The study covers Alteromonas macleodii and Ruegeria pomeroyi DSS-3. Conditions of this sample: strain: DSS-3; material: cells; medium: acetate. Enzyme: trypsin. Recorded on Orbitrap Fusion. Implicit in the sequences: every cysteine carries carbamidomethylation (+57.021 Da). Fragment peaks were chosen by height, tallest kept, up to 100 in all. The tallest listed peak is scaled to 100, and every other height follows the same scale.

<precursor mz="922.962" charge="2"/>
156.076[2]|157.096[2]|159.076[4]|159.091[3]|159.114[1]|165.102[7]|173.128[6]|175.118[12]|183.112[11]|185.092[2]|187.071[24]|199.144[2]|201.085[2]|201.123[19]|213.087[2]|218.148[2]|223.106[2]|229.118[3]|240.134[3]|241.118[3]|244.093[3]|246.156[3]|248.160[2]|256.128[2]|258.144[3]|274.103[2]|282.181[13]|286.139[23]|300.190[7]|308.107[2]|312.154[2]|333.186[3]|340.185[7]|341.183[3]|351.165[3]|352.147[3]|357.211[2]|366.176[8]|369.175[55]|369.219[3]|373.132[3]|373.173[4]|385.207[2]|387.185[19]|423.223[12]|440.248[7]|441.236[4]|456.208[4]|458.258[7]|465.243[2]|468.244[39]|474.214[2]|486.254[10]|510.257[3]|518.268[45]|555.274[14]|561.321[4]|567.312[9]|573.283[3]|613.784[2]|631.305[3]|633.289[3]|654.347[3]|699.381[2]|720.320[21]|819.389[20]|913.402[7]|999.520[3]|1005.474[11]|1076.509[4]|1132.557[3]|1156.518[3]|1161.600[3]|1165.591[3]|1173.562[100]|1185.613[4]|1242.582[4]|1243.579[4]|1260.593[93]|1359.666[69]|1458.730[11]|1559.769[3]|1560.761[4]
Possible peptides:
* GEVTVVSPAWVSDGQSAR: 99%
PTMs: none
Explained intensity: 81%
Bonds covered: 15 of 17
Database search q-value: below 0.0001
Protein: Anthranilate synthase component 1 (trpE, Q5LRI2)
Species: Ruegeria pomeroyi
Precursor neutral mass: 1843.909 Da
Fragment matches: 1173.562: y11; 1260.593: y12; 1359.666: y13; 369.175: b4-H2O; 518.268: y5; 468.244: b5-H2O; 187.071: b2; 286.139: b3; 720.320: y7; 819.389: y8; 387.185: b4; 201.123: int(VT); 282.181: int(VTV-H2O); 175.118: y1; 1458.730: y14; 1005.474: y9; 183.112: int(VT-H2O); 486.254: b5; 567.312: b6-H2O; 458.258: a5; 300.190: int(VTV); 173.128: int(VT-CO); 1243.579: y12-NH3; 159.076: a2; 1076.509: y10; 1560.761: y15 isotope; 1242.582: y12-H2O; 1559.769: y15; 1156.518: y11-NH3; 258.144: a3; 333.186: y3; 229.118: int(EV); 159.091: Imm-W; 633.289: y6; 654.347: b7-H2O; 246.156: y2; 256.128: int(SPA); 157.096: int(SP-CO); 199.144: int(VV); 185.092: int(SP)